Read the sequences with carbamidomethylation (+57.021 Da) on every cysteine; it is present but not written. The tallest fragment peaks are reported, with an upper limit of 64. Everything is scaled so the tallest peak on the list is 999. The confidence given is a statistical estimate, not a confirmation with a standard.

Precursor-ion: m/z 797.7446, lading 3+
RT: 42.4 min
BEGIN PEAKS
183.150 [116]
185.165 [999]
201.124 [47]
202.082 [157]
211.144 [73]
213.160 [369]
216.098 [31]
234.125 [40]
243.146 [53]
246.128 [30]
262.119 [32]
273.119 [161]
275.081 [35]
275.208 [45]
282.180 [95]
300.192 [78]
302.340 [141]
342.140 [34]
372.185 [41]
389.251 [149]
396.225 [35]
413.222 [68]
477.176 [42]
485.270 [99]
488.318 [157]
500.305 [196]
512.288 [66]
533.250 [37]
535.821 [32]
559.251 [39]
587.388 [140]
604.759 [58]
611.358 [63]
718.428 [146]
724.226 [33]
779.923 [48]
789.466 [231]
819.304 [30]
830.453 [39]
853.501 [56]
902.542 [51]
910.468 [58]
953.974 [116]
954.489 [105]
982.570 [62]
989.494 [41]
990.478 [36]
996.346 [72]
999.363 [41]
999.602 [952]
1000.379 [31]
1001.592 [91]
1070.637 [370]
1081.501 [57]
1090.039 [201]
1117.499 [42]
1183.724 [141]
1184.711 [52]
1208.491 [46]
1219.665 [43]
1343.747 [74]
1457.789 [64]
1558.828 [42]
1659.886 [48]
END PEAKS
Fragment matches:
y2 +KK: 275.208
y3 +N: 389.251
y4 +V: 488.318
y5 +V: 587.388
y6 +M: 718.428
y7 +A: 789.466
y8 +L: 902.542
y9 +P: 999.602
y9^2: 500.305
y10 +A: 1070.637
y10^2: 535.821
y11 +L: 1183.724
y12 +C: 1343.747
y13 +N: 1457.789
y14 +T: 1558.828
y14^2: 779.923
y15 +T: 1659.886
y15^2: 830.453
y16^2 +C: 910.468
y17^2 +S: 953.974
y18^2 +A: 989.494
y20^2 +SN: 1090.039
b2 +VI: 213.160
b3 +S: 300.192
b5 +NA: 485.270
b11: 1208.491
y9-NH3: 982.570
b3-H2O: 282.180
b4-H2O: 396.225
a2: 185.165
int PL-CO: 183.150
int IS: 201.124
int SN: 202.082
int PL: 211.144
int TN: 216.098
int NK: 243.146
int SNA: 273.119
int NC: 275.081
int PLAM: 413.222
int CTTN: 477.176
int PLAMV: 512.288
int PLAMVV: 611.358
First choice: VISNASCTTNCLAPLAMVVNKK 99%
Elemental formula: C100H175N29O32S3 | Precursor error: -0.0 ppm | Share of listed intensity explained: 84% | Cleavages seen: 19 of 21 | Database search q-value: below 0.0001 | Protein's organism: Giardia duodenalis | Residues the ladder does not order: V1-I2

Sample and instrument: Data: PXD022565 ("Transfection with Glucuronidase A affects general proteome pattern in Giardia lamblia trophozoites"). Species of origin: Giardia duodenalis assemblage B. Experimental condition: strain: WBC6; material: trophozoites; genotype: wild type (untransfected); medium: modified TYI-S-33. Protease for the digest: trypsin. MS/MS on Q Exactive HF, fragmentation by HCD.